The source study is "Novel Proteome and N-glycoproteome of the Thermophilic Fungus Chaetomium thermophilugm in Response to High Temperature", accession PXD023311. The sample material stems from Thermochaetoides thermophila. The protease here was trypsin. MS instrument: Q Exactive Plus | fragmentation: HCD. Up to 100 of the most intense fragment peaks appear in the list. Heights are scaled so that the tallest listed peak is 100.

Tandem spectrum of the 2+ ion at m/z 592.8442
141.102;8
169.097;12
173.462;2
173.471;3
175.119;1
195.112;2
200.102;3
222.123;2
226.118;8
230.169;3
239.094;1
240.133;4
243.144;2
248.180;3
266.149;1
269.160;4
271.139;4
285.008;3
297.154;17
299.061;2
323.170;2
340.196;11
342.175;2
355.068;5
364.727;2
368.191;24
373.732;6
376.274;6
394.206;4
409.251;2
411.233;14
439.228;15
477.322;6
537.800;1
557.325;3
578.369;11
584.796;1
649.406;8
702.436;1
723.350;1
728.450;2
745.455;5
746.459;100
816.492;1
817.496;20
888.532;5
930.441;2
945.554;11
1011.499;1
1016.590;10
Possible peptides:
1. APAGAAPATTK[TMT6plex], probability 0.99
Mods: a TMT 6/10/11-plex tag on K11
Theoretical neutral mass: 1183.6764 Da
Precursor mass error: -2.1 ppm
Matched intensity: 88%
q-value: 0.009
Protein match: Arginase (CTHT_0049080, G0SB67)
Stretches of unproven order: none
Labelled peaks:
- a2, 141.102
- b2, 169.097
- AGA internal, 200.102
- b3-H2O, 222.123
- PAG internal, 226.118
- intact tag, 230.169
- b3, 240.133
- a4, 269.160
- AGAA internal, 271.139
- b4, 297.154
- a5, 340.196
- y5-H2O 2+, 364.727
- b5, 368.191
- y5 2+, 373.732
- y1, 376.274
- y6 2+, 409.251
- a6, 411.233
- b6, 439.228
- y2, 477.322
- y10 2+, 557.325
- y3, 578.369
- y4, 649.406
- y5-H2O, 728.450
- y5, 746.459
- y6, 817.496
- y7, 888.532
- y8, 945.554
- y9, 1016.590